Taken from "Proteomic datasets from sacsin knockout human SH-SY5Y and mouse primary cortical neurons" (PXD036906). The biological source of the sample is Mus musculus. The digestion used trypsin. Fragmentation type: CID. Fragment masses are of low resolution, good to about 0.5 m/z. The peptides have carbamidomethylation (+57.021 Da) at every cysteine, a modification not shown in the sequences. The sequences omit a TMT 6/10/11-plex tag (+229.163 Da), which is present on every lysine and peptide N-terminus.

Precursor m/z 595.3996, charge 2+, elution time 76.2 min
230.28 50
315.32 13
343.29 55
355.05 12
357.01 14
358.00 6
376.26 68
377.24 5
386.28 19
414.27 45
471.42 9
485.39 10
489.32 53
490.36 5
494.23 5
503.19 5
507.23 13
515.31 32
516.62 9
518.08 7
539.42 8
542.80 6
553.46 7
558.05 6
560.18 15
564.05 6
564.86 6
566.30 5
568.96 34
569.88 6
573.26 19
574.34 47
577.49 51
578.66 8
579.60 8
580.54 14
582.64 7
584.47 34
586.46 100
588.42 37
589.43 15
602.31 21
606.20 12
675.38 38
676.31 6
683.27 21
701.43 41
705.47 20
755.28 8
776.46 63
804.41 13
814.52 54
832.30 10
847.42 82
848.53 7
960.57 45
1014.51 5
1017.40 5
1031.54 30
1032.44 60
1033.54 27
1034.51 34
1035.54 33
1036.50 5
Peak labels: 315.32 [a1], 343.29 [b1], 376.26 [y1], 377.24 [y1 iso1], 386.28 [a2], 414.27 [b2], 471.42 [y2-18], 489.32 [y2], 490.36 [y2 iso1], 515.31 [b3], 586.46 [parent-18^2], 588.42 [y3], 589.43 [y3 iso1], 602.31 [b4], 675.38 [y4], 676.31 [y4 iso1], 701.43 [b5], 776.46 [y5], 814.52 [b6], 847.42 [y6], 848.53 [y6 iso1]
Putative peptide: LATSVIK
Confidence: low, 50%
Runners-up: LATSVLK (low, 50%)
Precursor neutral mass: 1188.785 Da